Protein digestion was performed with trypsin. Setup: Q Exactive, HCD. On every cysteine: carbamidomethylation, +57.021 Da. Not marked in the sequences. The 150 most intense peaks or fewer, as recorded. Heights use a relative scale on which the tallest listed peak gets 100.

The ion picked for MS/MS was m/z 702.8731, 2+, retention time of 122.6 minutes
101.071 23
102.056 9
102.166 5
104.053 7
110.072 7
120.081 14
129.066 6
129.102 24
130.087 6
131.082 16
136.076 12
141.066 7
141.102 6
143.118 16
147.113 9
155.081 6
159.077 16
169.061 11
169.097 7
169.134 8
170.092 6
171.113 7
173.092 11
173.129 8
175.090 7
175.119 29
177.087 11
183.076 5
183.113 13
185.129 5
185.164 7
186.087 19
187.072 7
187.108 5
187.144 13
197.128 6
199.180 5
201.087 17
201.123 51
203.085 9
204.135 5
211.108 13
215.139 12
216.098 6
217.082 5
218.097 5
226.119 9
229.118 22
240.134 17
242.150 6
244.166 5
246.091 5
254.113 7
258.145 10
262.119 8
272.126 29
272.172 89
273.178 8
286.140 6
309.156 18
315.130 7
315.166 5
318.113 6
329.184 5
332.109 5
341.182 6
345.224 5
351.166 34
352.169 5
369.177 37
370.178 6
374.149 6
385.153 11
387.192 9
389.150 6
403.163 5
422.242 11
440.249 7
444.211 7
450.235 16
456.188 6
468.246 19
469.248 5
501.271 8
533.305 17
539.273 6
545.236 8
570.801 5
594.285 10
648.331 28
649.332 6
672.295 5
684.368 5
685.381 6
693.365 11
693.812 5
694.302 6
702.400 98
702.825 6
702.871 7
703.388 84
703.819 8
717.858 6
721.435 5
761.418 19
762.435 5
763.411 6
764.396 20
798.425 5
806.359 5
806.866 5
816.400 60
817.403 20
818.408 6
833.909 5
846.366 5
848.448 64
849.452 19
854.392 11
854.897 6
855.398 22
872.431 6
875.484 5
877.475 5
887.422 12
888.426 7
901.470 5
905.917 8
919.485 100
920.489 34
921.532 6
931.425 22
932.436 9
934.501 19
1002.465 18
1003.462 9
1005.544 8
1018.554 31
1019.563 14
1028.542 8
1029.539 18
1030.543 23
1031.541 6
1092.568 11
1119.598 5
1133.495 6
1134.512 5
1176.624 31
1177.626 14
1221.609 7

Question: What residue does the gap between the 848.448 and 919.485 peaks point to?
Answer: The residue mass of alanine (A) is 71.037, which matches the gap of 71.037.

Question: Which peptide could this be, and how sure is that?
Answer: EVGTVASIDTSGIR
Confidence in the match: 99%

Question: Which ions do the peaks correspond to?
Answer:
ion	m/z
y_1	175.119
y_3	345.224
y_5	533.305
y_6	648.331
y_7	761.418
y_8	848.448
y_9	919.485
y_10	1018.554
y_11	1119.598
y_12	1176.624
b_2	229.118
b_3	286.140
b_4	387.192
b_9	872.431
y_9-18	901.470
y_10-17^2+	501.271
b_2-18	211.108
b_4-18	369.177
b_5-18	468.246
a_1	102.056
a_2	201.123
a_3	258.145
precursor^2+	702.871
internal GTVA	329.184
b_4-18 isotope	370.178
b_5-18 isotope	469.248
y_6 isotope	649.332
y_8 isotope	849.452
y_9 isotope	920.489
y_10 isotope	1019.563
y_12 isotope	1177.626

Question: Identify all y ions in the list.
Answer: y1, y3, y5, y6, y7, y8, y9, y10, y11 and y12.

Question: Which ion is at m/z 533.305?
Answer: At m/z 533.305 the ion is y_5, which denotes the last 5 residues (TSGIR), charge 1+.

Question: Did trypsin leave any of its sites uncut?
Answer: No site was missed.

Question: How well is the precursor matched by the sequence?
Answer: Referenced to the computed m/z of 702.8701, the error is +4.3 ppm.